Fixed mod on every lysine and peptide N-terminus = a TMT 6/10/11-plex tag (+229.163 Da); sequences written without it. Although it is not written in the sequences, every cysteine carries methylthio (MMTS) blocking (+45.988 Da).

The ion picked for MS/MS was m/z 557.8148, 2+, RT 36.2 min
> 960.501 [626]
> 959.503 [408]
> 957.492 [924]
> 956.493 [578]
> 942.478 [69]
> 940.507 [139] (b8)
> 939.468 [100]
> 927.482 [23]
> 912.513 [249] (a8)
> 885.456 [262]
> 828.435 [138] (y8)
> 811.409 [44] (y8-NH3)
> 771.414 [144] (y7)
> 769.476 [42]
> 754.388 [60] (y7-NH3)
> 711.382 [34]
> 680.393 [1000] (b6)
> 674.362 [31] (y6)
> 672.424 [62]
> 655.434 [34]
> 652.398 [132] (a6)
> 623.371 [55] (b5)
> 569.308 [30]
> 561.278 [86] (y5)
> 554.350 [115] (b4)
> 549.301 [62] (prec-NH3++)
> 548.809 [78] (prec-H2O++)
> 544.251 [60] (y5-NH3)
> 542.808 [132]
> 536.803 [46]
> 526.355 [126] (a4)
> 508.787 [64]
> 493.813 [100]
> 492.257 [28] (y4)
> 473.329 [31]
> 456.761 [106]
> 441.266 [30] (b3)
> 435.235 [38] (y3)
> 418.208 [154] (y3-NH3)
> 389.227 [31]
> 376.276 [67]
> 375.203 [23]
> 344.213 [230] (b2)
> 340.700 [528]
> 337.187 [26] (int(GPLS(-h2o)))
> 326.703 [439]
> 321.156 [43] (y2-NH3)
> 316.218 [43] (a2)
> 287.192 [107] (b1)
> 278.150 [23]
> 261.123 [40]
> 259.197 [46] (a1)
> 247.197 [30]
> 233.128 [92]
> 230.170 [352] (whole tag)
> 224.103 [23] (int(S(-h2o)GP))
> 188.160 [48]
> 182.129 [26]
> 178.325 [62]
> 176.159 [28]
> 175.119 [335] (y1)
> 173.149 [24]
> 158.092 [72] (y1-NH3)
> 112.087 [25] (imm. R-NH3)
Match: GGPLS(-h2o)GPYR (90%)
Calculated monoisotopic mass: 1113.6134 Da
Error: +1.5 ppm
Matched intensity: 44%
Cleavages seen: 7 of 8
Source protein: Carbonic anhydrase 3 (Ca3, P16015)
Location: 81-89
Protein's organism: Mus musculus
Measured neutral mass: 1113.615 Da
Order not shown by the fragments: P7-Y8

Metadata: The biological source of the sample is Mus musculus. Experimental condition: strain: C57BL/6J; material: quadriceps muscle; extract: TiO2 phosphopeptide enrichment (acetyl-lysine flow-through); sex: male; mixed groups: young, aged, aged + Corylin, pooled reference. The protease here was trypsin. Instrument for these spectra: Orbitrap Fusion Lumos.